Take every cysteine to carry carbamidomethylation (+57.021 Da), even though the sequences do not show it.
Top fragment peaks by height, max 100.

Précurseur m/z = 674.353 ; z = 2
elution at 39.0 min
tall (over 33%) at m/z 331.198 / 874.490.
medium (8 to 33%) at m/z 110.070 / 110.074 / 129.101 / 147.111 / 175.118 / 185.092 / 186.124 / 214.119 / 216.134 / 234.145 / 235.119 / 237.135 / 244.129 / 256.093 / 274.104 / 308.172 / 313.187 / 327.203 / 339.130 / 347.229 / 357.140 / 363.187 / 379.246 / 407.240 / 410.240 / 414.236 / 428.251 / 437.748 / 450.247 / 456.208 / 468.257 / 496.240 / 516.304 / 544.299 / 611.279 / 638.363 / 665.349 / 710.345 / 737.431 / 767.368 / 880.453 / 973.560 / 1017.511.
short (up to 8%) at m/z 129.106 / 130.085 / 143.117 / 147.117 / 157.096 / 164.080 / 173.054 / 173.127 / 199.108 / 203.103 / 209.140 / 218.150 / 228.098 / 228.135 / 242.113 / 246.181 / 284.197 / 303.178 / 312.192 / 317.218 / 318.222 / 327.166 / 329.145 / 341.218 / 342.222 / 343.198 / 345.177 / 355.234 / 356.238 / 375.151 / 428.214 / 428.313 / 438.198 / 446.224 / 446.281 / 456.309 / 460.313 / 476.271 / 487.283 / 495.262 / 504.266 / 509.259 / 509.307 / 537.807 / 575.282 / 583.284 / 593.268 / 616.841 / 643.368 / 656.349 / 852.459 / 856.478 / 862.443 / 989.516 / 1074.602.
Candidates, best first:
#1 N[Deamidated]GTTVHVGIHPSK, 0.99
Formula: C58H94N18O19; Bonds covered: 12 of 12; Measured neutral mass: 1346.691 Da; Stretches of unproven order: none
Fragment assignments: H immonium = 110.070 | y1-H2O = 129.101 | y1-NH3 = 130.085 | y1 = 147.111 | VG internal = 157.096 | b2 = 173.054 | PS internal = 185.092 | TT internal = 203.103 | VH-CO internal = 209.140 | y2-H2O = 216.134 | y2 = 234.145 | HP internal = 235.119 | VH internal = 237.135 | b3-H2O = 256.093 | b3 = 274.104 | GIH internal = 308.172 | y3-H2O = 313.187 | y3 = 331.198 | b4-H2O = 357.140 | b4 = 375.151 | HVGI internal = 407.240 | y8++ = 437.748 | y4-H2O = 450.247 | b5-H2O = 456.208 | y4 = 468.257 | y9++ = 487.283 | b10++ = 509.259 | y10++ = 537.807 | a6 = 583.284 | b6-H2O = 593.268 | b6 = 611.279 | y12++ = 616.841 | y6 = 638.363 | precursor-H2O++ = 665.349 | b7 = 710.345 | y7 = 737.431 | b8 = 767.368 | a9 = 852.459 | y8-H2O = 856.478 | b9-H2O = 862.443 | y8 = 874.490 | b9 = 880.453 | y9 = 973.560 | a10 = 989.516 | b10 = 1017.511 | y10 = 1074.602

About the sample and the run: The specimen is from Homo sapiens. Conditions of this sample: clinical group: histologically normal; time: fetal; material: placenta; extract: basic reversed-phase peptide fractionation; method: basic reversed-phase fractionation, LTQ Orbitrap Elite; fraction: 16. Fragmented by HCD.